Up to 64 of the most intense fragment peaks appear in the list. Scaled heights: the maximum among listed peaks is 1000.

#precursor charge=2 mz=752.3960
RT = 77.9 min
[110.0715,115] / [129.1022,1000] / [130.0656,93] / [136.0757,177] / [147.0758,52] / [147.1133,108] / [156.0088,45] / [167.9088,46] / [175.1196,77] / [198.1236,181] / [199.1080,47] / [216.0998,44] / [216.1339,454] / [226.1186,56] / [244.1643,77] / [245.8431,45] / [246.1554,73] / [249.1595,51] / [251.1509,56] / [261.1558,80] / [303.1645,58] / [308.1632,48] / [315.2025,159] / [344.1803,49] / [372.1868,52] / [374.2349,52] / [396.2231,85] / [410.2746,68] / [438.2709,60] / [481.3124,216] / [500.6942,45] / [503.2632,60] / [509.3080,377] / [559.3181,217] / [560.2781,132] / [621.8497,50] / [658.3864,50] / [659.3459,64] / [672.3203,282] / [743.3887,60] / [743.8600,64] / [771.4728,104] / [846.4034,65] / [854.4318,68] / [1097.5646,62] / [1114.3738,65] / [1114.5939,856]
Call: SSSKPMDIVGQLNK
Assignment confidence: 99%
Bonds covered: 8 of 13 | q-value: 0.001 | Stretches of unproven order: P5-D7, G10-Q11
Explained peaks: 147.1133 y1, 261.1558 y2, 374.2349 y3, 559.3181 y5, 658.3864 y6, 771.4728 y7, 1114.5939 y10, 621.8497 y11^2, 846.4034 b8, 129.1022 y1-H2O, 1097.5646 y10-NH3, 372.1868 b4-H2O, 147.0758 a2, 743.3887 precursor-H2O^2, 303.1645 int. SSK

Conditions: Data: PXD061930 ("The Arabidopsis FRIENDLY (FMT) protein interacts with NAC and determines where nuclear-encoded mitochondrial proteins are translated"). Sample species: Arabidopsis thaliana. Conditions of this sample: material: seedlings; time: 8 days growth, 6 h biotin labelling; medium: liquid medium; extract: streptavidin-purified biotinylated proteins, on-bead trypsin digest. Proteins were subjected to digestion with trypsin. Tandem mass spectra were obtained on Q Exactive Plus.